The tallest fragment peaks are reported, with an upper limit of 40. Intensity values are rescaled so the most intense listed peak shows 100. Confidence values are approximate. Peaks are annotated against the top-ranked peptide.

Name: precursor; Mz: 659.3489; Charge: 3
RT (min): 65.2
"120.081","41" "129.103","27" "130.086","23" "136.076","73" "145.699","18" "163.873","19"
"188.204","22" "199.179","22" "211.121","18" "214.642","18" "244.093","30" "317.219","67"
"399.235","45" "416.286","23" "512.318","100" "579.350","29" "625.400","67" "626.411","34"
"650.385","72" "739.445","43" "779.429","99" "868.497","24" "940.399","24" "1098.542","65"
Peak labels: 317.22 y3, 416.29 y4, 579.35 y5, 650.39 y6, 779.43 y7, 399.24 b3, 512.32 b4, 625.40 b5, 739.45 b6, 1098.54 b9, 129.10 y1-18, 130.09 y1-17, 244.09 int NE, 136.08 Imm-Y
Assignment: RLEIINEDDVEAYVGLK (almost certain, 99%)
Mods: none | Chemical formula: C87H142N22O30 | Bond coverage: 10 of 16 | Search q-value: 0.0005 | Measured neutral mass: 1975.025 Da | Residues whose order the peaks leave open: R1-E3, E7-D9, G15-K17

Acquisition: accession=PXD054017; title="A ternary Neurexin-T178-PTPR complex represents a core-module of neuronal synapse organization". Species listed for the study: Mus musculus and Rattus norvegicus. Brain or neuron membrane fractions solubilized in CL-91, affinity-purified, run briefly on SDS-PAGE, lanes cut in two sections, in-gel trypsin digest; nanoLC C18, acetic acid/acetonitrile gradient, Orbitrap Elite (CID top10) or Q Exactive HF-X (HCD top25), positive mode. Sample conditions: genotype: T178B knockdown (shRNA); treatment: affinity purification with anti-PTPRS; method: Q Exactive HF-X, HCD top25. Digestion: trypsin.